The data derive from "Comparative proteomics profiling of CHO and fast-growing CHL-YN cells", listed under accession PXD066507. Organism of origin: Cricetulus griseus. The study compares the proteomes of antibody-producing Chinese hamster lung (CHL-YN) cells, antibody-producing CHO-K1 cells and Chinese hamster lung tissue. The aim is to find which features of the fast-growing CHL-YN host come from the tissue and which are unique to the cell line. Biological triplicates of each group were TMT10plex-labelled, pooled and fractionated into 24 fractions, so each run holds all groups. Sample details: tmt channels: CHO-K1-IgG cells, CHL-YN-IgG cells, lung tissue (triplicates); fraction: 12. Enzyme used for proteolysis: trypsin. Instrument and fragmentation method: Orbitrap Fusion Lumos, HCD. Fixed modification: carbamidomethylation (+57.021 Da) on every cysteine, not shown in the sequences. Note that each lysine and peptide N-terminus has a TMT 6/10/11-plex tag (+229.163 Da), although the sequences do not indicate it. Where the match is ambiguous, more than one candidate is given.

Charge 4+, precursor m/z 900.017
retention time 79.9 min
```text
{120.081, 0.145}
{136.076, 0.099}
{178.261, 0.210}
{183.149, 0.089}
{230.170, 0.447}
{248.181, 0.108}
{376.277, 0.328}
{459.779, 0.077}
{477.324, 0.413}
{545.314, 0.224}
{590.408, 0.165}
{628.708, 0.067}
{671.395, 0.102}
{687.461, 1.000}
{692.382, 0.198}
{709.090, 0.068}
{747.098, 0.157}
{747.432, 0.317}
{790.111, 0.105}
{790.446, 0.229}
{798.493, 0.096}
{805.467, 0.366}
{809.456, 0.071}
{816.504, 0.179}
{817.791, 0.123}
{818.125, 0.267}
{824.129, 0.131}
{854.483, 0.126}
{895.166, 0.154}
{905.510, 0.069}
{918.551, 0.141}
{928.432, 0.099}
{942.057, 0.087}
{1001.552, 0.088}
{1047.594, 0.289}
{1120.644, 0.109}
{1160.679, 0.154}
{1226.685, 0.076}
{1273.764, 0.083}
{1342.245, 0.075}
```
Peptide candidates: {"SLDFLIELLHKDQLDETVNVEPLTK": "99%"}
Chemical formula: C155[13C]12H273N34[15N]3O49
Matched intensity: 71%
Backbone bonds with an ion: 15 of 24
What each peak is:
120.081 → imm. F
230.170 → intact tag
376.277 → y1
477.324 → y2
545.314 → b3
590.408 → y3
687.461 → y4
692.382 → b4
747.098 → b15+++
747.432 → b15+++ iso1
790.111 → b16+++
790.446 → b16+++ iso1
798.493 → y5-H2O
805.467 → b5
816.504 → y5
918.551 → b6
942.057 → b12++
1047.594 → b7
1160.679 → b8
1226.685 → b17-NH3++
1273.764 → b9